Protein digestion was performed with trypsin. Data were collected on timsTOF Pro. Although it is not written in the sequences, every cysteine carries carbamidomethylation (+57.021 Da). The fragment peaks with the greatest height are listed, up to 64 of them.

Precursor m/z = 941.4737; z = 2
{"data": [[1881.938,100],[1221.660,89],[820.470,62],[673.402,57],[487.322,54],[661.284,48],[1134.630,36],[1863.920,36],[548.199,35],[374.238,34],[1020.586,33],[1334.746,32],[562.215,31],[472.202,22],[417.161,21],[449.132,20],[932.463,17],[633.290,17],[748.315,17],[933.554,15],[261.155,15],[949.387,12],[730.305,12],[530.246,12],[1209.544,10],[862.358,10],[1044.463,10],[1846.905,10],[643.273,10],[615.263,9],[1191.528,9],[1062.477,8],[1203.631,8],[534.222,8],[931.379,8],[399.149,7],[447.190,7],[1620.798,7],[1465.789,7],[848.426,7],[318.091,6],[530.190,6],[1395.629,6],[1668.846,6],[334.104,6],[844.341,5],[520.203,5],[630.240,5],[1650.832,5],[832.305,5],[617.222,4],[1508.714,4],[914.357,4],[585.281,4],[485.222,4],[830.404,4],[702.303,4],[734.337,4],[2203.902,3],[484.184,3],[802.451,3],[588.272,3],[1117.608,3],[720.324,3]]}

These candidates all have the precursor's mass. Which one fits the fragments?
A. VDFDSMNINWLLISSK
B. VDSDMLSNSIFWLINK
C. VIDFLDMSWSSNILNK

Candidate B, VDSDMLSNSIFWLINK. Matching the b and y ions to the spectrum gives 0 for A, 21 for B and 5 for C.

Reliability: secure, 99%
Peak identities: 261.155 [y2], 318.091 [int. DSD], 334.104 [int. SDM], 374.238 [y3], 399.149 [b4-H2O], 417.161 [b4], 447.190 [int. SDML], 449.132 [int. DSDM], 487.322 [y4], 520.203 [a5], 530.190 [b5-H2O], 548.199 [b5], 633.290 [a6], 643.273 [b6-H2O], 661.284 [b6], 673.402 [y5], 720.324 [a7], 730.305 [b7-H2O], 748.315 [b7], 820.470 [y6], 844.341 [b8-H2O], 862.358 [b8], 931.379 [b9-H2O], 932.463 [precursor-H2O^2], 933.554 [y7], 949.387 [b9], 1020.586 [y8], 1044.463 [b10-H2O], 1062.477 [b10], 1117.608 [y9-NH3], 1134.630 [y9], 1191.528 [b11-H2O], 1209.544 [b11], 1221.660 [y10], 1334.746 [y11], 1395.629 [b12], 1465.789 [y12], 1508.714 [b13], 1650.832 [y14-NH3], 1881.938 [precursor]